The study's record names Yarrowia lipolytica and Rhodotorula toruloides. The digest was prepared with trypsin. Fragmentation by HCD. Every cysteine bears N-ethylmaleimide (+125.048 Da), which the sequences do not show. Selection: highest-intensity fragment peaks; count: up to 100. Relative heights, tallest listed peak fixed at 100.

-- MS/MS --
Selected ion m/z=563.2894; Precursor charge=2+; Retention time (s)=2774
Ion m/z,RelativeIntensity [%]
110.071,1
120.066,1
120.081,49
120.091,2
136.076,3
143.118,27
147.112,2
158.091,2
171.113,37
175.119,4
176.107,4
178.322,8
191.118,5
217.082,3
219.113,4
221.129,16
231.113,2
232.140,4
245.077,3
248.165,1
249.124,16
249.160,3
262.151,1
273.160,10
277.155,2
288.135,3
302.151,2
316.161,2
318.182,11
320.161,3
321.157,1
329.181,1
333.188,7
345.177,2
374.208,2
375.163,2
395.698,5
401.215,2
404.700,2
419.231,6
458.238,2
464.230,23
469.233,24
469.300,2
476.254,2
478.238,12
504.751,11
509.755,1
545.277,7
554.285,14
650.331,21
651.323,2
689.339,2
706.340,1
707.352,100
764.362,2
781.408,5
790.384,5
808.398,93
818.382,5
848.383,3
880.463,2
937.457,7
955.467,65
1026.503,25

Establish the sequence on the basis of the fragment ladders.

The precursor m/z of 563.2894 at charge 2+ translates to a neutral mass of 1124.564 Da.

y series (read from the C-terminus; start 19.018, water plus a proton):
y1 175.119: +156.101 = R
y2 232.140: +57.021 = G
y3 333.188: +101.048 = T
y4 464.230: +131.042 = M
y6 650.331: +186.101 = a gap, perhaps S + V
y7 707.352: +57.021 = G
y8 808.398: +101.046 = T
y9 955.467: +147.069 = F
y10 1026.503: +71.036 = A
Whole peptide (MH+) minus the last y ion: 99.07 = V

b ladder as read from the N-terminus, with a proton (1.007) as the base:
b2 171.113: +170.106 = a gap, perhaps A + V, or G + L/I
b3 318.182: +147.069 = F
b4 419.231: +101.049 = T
b5 476.254: +57.023 = G

Reading, N- to C-terminus: VAFTG[186.101]MTGR (unresolved stretches are given as masses).

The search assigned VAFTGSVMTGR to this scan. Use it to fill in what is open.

186.101: SV, 186.100 by calculation
Peptide mass: 1124.565 Da (calculated).

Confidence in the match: confident
Interpreted peaks: y7 (707.352); y8 (808.398); y9 (955.467); imm. F (120.081); b2 (171.113); a2 (143.118); y10 (1026.503); y9-H2O(2+) (469.233); y4 (464.230); y6 (650.331); FT internal (249.124); FT-CO internal (221.129); parent-H2O(2+) (554.285); y9(2+) (478.238); y10-H2O(2+) (504.751); b3 (318.182); y3 (333.188); b6-H2O (545.277); y9-H2O (937.457); b4 (419.231); y8-H2O(2+) (395.698); AF-CO internal (191.118); y8-H2O (790.384); y1 (175.119); AF internal (219.113); y2 (232.140); AFT internal (320.161); FT-H2O internal (231.113); y7-H2O (689.339); AFT-H2O internal (302.151); y8(2+) (404.700); b4-H2O (401.215); b5 (476.254); b5-H2O (458.238); y7-H2O(2+) (345.177); y1-NH3 (158.091); y3-NH3 (316.161)